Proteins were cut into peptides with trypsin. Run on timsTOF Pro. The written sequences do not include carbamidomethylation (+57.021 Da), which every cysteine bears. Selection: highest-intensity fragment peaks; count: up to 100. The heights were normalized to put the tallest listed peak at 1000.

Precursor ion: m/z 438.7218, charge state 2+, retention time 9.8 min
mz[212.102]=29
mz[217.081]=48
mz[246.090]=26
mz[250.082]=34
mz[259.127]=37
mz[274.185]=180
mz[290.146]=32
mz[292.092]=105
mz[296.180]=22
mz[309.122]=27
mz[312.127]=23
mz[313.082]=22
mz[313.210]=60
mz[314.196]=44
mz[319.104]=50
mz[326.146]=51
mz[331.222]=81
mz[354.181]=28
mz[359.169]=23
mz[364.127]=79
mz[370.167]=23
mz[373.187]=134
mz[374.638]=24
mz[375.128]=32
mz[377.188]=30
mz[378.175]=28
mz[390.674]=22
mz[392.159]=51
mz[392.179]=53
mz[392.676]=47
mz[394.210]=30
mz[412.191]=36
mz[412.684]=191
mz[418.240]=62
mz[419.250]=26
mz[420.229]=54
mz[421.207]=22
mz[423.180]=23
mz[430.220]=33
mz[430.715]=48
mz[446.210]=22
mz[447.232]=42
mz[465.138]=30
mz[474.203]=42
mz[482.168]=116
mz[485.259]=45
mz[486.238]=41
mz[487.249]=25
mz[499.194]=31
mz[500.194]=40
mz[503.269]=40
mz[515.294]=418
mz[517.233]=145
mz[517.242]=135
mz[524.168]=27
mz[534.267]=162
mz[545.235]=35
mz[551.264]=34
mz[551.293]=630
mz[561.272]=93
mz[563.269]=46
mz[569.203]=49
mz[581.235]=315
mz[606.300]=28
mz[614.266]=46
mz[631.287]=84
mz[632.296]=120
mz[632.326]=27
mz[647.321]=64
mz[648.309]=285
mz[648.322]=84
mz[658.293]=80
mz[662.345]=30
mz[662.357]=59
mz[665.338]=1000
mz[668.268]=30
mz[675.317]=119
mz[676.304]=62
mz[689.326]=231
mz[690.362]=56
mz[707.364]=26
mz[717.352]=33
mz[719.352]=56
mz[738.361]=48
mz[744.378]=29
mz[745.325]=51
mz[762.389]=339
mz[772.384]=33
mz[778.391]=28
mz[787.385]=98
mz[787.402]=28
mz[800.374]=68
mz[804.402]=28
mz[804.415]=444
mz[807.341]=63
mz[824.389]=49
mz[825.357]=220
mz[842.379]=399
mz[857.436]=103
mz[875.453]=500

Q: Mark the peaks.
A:
mz,ion
212.10,b2
274.19,y2
309.12,b3-17
326.15,b3
373.19,y6-17^2
392.16,internal NNY
420.23,y3-17
534.27,y4-17
551.29,y4
648.31,y5-17
665.34,y5
762.39,y6

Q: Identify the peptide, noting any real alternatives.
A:
  NPNNYVR [good]